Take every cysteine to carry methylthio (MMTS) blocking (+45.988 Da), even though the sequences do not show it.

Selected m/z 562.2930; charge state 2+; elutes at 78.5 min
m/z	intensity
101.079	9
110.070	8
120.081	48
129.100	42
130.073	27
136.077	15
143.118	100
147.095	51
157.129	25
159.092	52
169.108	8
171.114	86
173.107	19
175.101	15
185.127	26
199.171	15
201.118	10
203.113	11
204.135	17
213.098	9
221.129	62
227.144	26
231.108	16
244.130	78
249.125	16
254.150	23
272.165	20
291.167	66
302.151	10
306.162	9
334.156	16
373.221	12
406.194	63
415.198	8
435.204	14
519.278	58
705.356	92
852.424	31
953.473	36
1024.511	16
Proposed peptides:
1. VATFWIDSGK	0.99
Formula: C53H78N12O15 | Monoisotopic mass: 1122.5710 Da | Bond coverage: 8 of 9 | Protein: monodehydroascorbate reductase (NADH) (KY290_035469, A0ABQ7U7V3) | Species: Solanum tuberosum
What each peak is: 204.135 y2; 291.167 y3; 406.194 y4; 519.278 y5; 705.356 y6; 852.424 y7; 953.473 y8; 1024.511 y9; 171.114 b2; 272.165 b3; 254.150 b3-18; 143.118 a2; 221.129 TF-28 internal; 249.125 TF internal; 306.162 FW-28 internal; 334.156 FW internal; 415.198 WID internal; 435.204 TFW internal; 120.081 F immonium; 159.092 W immonium

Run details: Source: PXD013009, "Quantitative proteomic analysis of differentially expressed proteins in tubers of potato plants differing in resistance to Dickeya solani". Source species: Solanum tuberosum. Lyophilized tuber tissue solubilized in ammonium bicarbonate/SDS, acetone precipitated, Lys-C and trypsin digested; nanoACQUITY BEH C18 nano-LC (5-35% acetonitrile, 180 min) coupled to Q Exactive, data-dependent MS/MS. Sample conditions: material: tuber tissue. The proteins underwent trypsin digestion. Tandem mass spectra were obtained on Q Exactive.